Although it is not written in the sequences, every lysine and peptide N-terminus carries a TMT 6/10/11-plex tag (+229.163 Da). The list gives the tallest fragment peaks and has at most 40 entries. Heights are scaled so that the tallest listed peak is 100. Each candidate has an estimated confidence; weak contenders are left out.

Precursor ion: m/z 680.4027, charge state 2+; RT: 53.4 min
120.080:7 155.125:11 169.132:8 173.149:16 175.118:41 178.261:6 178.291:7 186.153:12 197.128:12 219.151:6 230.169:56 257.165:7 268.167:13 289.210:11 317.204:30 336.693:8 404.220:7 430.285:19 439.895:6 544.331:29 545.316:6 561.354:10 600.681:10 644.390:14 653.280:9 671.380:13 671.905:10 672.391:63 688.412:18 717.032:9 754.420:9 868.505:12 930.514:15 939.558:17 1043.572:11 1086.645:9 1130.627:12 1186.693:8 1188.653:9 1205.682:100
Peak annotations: {"175.12": "y1 +R", "688.41": "y6", "930.51": "y8 +NQ", "317.20": "b1 +S", "430.29": "b2 +I", "544.33": "b3 +N", "672.39": "b4 +Q", "868.51": "b6 +PV", "939.56": "b7 +A", "257.17": "y2-NH3", "671.38": "y6-NH3", "289.21": "a1", "644.39": "a4", "169.13": "int. PV-CO", "197.13": "int. PV", "268.17": "int. PVA", "120.08": "imm(F)", "230.17": "intact tag"}
Assignment: SINQPVAFVR (0.99)
Modified residues: only the fixed ones | Precursor error: +2.6 ppm | Bonds covered: 7 of 9 | From protein: SRA stem-loop-interacting RNA-binding protein, mitochondrial (SLIRP, Q9GZT3) | Location: 15-24 | Residues whose order the peaks leave open: P5-V6, F8-V9

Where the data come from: Species in the dataset: Homo sapiens and Rattus norvegicus. Digestion of the proteins employed Arg-C. Spectra were acquired by HCD fragmentation; the instrument was Orbitrap Fusion Lumos.